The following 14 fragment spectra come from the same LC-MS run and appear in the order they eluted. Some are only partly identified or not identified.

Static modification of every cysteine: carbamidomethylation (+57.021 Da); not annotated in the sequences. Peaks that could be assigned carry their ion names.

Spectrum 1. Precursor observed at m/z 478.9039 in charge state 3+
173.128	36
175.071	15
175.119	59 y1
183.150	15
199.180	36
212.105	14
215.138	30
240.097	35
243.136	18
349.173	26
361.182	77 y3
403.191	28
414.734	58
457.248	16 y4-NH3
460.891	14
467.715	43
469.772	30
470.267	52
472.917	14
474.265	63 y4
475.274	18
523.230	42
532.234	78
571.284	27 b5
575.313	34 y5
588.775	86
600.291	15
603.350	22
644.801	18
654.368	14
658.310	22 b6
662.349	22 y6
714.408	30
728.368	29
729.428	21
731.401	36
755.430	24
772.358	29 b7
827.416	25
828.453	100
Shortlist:
1. LREGDSNSTLGER via the M+1 peak	0.99
Molecular formula: C56H96N20O24

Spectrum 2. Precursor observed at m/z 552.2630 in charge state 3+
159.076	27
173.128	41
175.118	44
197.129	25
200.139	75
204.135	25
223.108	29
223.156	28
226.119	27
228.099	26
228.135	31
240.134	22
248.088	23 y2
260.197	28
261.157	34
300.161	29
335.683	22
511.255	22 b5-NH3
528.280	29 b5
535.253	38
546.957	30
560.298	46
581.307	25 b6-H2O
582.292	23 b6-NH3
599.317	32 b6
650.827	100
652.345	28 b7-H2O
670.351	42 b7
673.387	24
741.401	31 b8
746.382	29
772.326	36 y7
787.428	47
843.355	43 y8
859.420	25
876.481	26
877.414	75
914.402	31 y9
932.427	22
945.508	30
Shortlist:
1. QLSQAAAAAATNHTADN	0.90
Molecular formula: C66H107N23O27
Species: Cricetulus griseus
Specificity: one end was not made by the enzyme

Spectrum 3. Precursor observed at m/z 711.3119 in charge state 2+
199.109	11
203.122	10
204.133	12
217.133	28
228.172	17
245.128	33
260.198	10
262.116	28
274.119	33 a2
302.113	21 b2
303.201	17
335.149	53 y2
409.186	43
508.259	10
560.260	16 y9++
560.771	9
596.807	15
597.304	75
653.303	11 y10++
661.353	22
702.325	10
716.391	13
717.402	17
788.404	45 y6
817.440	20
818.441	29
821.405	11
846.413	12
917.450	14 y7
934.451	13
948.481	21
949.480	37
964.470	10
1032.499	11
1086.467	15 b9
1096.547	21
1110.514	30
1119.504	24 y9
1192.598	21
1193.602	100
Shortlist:
1. DWSDEPIKDCR via the M+1 peak	0.99
Molecular formula: C59H89N17O22S

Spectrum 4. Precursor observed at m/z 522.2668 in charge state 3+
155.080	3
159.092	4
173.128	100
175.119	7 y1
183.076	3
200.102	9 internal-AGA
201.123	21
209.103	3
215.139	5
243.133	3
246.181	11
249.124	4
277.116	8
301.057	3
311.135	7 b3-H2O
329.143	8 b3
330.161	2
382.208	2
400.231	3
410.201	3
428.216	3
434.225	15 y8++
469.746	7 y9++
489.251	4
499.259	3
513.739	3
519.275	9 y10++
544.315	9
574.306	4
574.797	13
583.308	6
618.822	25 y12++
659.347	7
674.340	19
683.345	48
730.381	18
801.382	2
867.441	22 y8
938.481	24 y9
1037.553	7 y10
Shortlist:
1. NVDQAVAGAMASKFR	0.85
2. anything else	0.15
Molecular formula: C66H109N21O21S
Specificity: one end was not made by the enzyme

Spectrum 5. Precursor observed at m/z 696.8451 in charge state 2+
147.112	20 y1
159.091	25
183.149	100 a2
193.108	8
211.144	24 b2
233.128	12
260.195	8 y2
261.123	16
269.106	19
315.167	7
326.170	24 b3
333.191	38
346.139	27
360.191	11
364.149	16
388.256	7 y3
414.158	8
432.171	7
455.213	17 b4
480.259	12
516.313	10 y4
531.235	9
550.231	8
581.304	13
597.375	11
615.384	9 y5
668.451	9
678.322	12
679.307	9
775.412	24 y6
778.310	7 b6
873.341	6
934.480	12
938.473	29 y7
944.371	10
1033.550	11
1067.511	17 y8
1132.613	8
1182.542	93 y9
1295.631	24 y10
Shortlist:
1. PIDEYCVQQLK	0.99
Molecular formula: C61H97N15O20S
Specificity: one end was not made by the enzyme

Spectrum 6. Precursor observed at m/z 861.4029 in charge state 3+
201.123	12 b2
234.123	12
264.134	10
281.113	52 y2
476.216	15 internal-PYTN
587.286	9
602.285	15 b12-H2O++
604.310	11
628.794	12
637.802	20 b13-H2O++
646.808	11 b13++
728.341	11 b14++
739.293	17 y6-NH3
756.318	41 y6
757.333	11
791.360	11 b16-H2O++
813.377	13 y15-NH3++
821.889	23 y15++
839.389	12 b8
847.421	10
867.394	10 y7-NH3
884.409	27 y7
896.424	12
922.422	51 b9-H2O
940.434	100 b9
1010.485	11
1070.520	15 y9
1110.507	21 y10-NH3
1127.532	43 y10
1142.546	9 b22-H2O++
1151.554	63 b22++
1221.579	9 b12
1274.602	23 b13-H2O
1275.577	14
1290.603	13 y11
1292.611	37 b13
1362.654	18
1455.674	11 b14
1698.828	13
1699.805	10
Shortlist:
1. LSLEGDHSTPPSAYGSVKPYTNFD	0.90
Molecular formula: C115H168N28O40
Specificity: one end was not made by the enzyme

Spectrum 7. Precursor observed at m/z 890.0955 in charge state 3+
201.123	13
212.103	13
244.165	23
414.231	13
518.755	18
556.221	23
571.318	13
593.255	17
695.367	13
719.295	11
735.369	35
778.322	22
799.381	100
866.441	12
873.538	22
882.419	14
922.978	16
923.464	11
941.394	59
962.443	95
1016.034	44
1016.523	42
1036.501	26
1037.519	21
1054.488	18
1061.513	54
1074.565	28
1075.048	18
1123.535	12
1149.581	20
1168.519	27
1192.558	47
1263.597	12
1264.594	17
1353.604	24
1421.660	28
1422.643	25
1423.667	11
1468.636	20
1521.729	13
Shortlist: not identified

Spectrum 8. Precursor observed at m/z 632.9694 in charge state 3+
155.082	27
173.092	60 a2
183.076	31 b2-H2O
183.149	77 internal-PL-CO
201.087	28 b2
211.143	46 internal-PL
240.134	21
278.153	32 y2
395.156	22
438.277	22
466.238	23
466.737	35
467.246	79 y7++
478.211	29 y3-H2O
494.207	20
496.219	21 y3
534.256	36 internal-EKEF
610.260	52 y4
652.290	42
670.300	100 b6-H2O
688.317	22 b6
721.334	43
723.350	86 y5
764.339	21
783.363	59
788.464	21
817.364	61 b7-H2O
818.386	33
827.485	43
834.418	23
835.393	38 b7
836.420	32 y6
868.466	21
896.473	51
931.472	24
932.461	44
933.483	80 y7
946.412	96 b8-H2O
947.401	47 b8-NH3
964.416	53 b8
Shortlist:
1. EATEKEFEPLLNW(diox)MK	0.85
2. anything else	0.15
Molecular formula: C85H129N19O28S
Species: Cricetulus griseus

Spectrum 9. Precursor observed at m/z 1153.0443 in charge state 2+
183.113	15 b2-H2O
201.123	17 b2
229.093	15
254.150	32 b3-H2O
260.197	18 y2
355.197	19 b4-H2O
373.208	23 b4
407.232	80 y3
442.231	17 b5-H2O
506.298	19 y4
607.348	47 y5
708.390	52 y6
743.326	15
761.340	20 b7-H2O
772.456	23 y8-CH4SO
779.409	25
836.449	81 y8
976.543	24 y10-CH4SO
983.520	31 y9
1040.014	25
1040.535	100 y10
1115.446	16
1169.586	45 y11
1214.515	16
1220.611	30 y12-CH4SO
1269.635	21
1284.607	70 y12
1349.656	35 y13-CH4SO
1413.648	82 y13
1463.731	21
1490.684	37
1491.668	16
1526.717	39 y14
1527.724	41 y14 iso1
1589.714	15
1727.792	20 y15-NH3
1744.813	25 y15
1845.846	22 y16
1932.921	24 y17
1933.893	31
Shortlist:
1. LSATSTW(diox)LEDEGFGATTVM(ox)LK	0.90
Molecular formula: C100H157N23O37S

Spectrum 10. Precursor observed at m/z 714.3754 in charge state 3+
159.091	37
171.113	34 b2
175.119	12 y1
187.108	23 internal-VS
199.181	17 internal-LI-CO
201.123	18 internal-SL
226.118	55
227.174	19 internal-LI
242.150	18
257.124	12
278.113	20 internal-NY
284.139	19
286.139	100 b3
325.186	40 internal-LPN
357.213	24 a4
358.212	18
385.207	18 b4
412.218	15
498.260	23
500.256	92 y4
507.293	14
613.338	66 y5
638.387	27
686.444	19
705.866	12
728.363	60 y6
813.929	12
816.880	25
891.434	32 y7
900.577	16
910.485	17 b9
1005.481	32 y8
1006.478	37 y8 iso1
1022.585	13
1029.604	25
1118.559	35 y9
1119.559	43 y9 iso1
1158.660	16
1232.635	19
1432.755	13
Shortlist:
1. GLDVPQ(deam)VSLIINYDLPNNR	0.55
2. GLDVPQVSLIIN(deam)YDLPNNR	0.10
3. GLDVPQVSLIINYDLPNNR via the M+1 peak	0.05
4. anything else	0.30

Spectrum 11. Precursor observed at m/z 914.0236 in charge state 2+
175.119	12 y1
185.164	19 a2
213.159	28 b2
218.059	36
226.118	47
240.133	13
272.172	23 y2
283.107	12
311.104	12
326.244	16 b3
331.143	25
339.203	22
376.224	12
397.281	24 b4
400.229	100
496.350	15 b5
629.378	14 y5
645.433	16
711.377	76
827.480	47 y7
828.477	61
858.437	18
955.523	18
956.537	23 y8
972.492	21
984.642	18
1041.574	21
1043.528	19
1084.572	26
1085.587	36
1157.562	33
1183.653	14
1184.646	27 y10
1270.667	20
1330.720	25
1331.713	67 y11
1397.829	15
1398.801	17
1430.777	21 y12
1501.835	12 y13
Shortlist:
1. VLLAVFVEQ(deam)PTPFLPR	0.30
2. VLLAVFVEQPTPFLPR via the M+1 peak	0.25
3. anything else	0.45

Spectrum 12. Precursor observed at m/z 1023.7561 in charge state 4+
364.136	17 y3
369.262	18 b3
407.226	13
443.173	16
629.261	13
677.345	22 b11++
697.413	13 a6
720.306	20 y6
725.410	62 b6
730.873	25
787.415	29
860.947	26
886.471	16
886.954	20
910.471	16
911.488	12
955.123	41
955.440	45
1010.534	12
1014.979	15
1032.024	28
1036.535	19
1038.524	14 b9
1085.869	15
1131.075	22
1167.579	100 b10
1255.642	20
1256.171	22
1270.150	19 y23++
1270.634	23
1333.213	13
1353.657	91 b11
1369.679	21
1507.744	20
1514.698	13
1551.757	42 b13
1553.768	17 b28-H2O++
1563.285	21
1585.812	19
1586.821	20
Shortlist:
1. RVLPCVPSEEWPTPPTLQEAGLSHTEVLFVQDLTDE via the M+2 peak	0.50
2. RVLPCVPSEEWPTPPTLQ(deam)EAGLSHTEVLFVQDLTDE via the M+1 peak	0.05
3. anything else	0.45

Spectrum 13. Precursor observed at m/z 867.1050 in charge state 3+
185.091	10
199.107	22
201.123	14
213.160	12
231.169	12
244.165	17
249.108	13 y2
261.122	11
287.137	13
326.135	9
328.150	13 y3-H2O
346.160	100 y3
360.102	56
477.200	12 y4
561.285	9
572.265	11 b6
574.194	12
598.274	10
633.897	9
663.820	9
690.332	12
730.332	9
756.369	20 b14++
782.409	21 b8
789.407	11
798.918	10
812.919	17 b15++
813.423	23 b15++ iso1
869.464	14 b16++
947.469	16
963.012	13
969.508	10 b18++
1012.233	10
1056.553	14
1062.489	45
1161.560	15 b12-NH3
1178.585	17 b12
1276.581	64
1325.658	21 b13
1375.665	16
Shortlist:
1. AKGGEEPLPEGLFWLLVTGQMPTE	0.90
Molecular formula: C119H183N27O36S
Species: Cricetulus griseus
Specificity: one end was not made by the enzyme

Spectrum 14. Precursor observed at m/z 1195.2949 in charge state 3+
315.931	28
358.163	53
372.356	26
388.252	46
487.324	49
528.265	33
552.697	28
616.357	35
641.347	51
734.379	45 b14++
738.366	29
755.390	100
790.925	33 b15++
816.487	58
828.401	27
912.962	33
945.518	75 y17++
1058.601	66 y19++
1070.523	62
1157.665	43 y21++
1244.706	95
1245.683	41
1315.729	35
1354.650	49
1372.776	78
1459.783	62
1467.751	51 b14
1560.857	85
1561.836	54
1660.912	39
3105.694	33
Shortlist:
1. GADINAPDKHHITPLLSAVYEGHVSCVKLLLSK via the M+1 peak	0.30
2. GYYFEIPSIGAIRINTQEYLDVLGRPMVLAGK	0.05
3. anything else	0.65

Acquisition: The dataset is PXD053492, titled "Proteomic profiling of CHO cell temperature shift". Sample: Cricetulus griseus. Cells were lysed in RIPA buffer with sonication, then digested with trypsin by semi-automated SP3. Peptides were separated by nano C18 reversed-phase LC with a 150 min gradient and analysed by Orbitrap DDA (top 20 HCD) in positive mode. Experimental condition: strain: CHO-K1 (monoclonal antibody producing); material: cells; medium: SFM-II; treatment: temperature shift to 31 °C. Proteolysis: trypsin. The instrument was Orbitrap Eclipse, and the fragmentation method was HCD.